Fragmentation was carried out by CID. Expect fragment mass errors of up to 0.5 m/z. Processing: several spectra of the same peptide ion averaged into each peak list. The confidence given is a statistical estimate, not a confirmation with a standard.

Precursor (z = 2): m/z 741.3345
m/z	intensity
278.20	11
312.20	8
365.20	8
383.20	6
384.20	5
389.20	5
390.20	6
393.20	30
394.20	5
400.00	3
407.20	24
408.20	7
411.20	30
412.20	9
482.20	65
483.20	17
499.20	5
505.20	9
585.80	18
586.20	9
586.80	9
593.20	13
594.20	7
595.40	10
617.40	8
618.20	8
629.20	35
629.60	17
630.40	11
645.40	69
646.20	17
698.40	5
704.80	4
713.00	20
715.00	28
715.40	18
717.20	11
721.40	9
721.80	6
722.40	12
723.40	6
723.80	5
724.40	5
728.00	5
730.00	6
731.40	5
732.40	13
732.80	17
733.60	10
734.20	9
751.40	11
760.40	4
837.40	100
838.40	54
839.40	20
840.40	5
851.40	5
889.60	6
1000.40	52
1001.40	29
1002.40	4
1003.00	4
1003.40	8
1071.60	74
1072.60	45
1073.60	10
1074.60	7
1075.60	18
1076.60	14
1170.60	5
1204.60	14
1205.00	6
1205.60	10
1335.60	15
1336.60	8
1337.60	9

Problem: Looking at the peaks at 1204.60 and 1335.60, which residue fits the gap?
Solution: The step is 131.00; methionine (M) has residue mass 131.04 and matches it.

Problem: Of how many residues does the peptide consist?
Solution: 12 residues long.

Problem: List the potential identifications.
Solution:
* Q[-17.0265]LSVAYDEWEMK: 99%

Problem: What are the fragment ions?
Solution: {"y(2)": 278.20, "b(3)": 312.20, "a(4)": 383.20, "y(3)-H2O": 389.20, "y(3)-NH3": 390.20, "b(4)-H2O": 393.20, "y(3)": 407.20, "y(3) 13C": 408.20, "b(4)": 411.20, "b(4) 13C": 412.20, "b(5)": 482.20, "b(5) 13C": 483.20, "y(9)++": 585.80, "y(4)": 593.20, "a(6)": 617.40, "y(10)++": 629.20, "b(6)": 645.40, "y(5)": 722.40, "y(5) 13C": 723.40, "b(7)": 760.40, "y(6)": 837.40, "y(6) 13C": 838.40, "y(7)": 1000.40, "y(7) 13C": 1001.40, "y(8)": 1071.60, "y(8) 13C": 1072.60, "b(9)": 1075.60, "b(9) 13C": 1076.60, "y(9)": 1170.60, "b(10)": 1204.60, "b(11)": 1335.60, "b(11) 13C": 1336.60}

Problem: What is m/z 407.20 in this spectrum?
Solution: The ion y(3) accounts for m/z 407.20: the last 3 residues (EMK), charge 1+.

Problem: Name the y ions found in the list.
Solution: y2, y3, y4, y5, y6, y7, y8, y9 and y10.

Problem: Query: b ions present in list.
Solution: b3, b4, b5, b6, b7, b9, b10 and b11.

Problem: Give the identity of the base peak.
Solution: Assignment for m/z 837.40: y(6), i.e. the last 6 residues (DEWEMK), charge 1+.